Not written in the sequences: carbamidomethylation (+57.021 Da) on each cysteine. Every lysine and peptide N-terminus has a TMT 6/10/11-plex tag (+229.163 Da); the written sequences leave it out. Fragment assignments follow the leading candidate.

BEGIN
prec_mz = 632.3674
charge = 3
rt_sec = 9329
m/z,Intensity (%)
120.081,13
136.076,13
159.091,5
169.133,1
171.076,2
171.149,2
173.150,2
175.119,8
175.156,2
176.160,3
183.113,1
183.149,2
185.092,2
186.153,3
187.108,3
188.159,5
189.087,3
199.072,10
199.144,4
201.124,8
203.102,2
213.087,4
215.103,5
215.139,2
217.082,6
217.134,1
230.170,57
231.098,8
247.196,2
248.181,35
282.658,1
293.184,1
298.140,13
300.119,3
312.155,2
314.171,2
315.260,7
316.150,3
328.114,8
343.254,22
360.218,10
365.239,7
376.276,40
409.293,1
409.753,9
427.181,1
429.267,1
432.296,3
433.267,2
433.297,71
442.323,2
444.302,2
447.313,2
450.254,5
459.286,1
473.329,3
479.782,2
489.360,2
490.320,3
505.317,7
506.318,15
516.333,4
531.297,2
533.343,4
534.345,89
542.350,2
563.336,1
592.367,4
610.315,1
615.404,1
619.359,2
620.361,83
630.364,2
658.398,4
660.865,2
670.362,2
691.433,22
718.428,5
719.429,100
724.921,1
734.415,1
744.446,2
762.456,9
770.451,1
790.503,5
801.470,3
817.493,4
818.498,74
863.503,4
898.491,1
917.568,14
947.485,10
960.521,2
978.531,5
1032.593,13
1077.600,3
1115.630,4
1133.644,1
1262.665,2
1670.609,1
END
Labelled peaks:
376.276: y1
433.297: y2
534.345: y3
762.456: y5
863.503: y6
978.531: y7
1077.600: y8
343.254: b1
506.318: b2
620.361: b3
719.429: b4
818.498: b5
917.568: b6
1032.593: b7
1133.644: b8
516.333: y3-H2O
615.404: y4-H2O
744.446: y5-H2O
960.521: y7-H2O
801.470: b5-NH3
1115.630: b8-H2O
315.260: a1
592.367: a3
691.433: a4
790.503: a5
171.149: internal-VV-CO
183.113: internal-VT-H2O
187.108: internal-VD-CO
189.087: internal-DT-CO
199.072: internal-DT-H2O
199.144: internal-VV
201.124: internal-VT
203.102: internal-TE-CO
213.087: internal-TE-H2O
215.103: internal-VD
217.082: internal-DT
231.098: internal-TE
298.140: internal-VDT-H2O
314.171: internal-VVD
316.150: internal-VDT
136.076: imm. Y
230.170: whole tag
Assignment: LYNVVVDTEVTGK
Confidence: 0.99
Modified residues: only the fixed ones
Formula: C80[13C]8H145N17[15N]2O26
Monoisotopic mass: 1894.0817 Da
Error: -0.7 ppm
Explained intensity: 78%
Protein: Structural maintenance of chromosomes protein 2 (SMC2, O95347)
Residues: 549-561
Species: Homo sapiens
Neutral mass: 1894.080 Da
Residues the ladder does not order: E9-V10

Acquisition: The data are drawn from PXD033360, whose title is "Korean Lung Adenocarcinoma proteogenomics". Sample organism: Homo sapiens. Recorded for this sample: material: lung tissue; clinical group: never-smoker lung adenocarcinoma without EGFR or ALK alteration; extract: tryptic peptides, high-pH reversed-phase fraction, global proteome; fraction: 4. The proteins underwent trypsin digestion. Tandem mass spectra were obtained on Q Exactive by means of HCD fragmentation.